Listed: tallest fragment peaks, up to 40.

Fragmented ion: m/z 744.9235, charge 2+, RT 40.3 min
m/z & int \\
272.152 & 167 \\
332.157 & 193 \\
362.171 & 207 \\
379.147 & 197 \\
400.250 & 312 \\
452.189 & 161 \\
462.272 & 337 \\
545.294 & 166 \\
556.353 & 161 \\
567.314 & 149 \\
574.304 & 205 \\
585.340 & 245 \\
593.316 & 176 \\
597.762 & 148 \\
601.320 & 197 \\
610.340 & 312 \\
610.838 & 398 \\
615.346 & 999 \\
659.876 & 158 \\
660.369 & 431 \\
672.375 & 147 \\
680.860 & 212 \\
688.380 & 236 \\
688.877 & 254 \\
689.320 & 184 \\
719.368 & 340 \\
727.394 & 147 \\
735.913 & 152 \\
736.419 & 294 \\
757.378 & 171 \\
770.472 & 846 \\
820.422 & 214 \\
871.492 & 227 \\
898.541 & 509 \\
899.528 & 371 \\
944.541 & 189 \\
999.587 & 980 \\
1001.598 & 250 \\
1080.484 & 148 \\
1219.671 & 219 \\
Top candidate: IGVGYTQTLRPGVK
Estimated confidence: high, 99%
Modifications: none; Calculated mass: 1487.8460 Da; Error: -9.1 ppm; Bonds covered: 9 of 13; Precursor neutral mass: 1487.832 Da; Cleavage: one end was not made by the enzyme; Residues whose order the peaks leave open: G4-Y5, P11-K14
Identified fragments: 999.59 (y9), 898.54 (y8), 610.84 (y11++ isotope), 719.37 (b7), 400.25 (y4), 610.34 (y11++), 736.42 (precursor-NH3++), 688.88 (y13++ isotope), 688.38 (y13++), 1219.67 (y11), 820.42 (b8), 556.35 (y5), 659.88 (y12++)

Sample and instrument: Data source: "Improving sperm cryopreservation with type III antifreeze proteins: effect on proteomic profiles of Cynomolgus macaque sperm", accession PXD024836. The sample: organism: Macaca fascicularis; material: sperm. Protease: trypsin. Spectra were acquired on timsTOF Pro.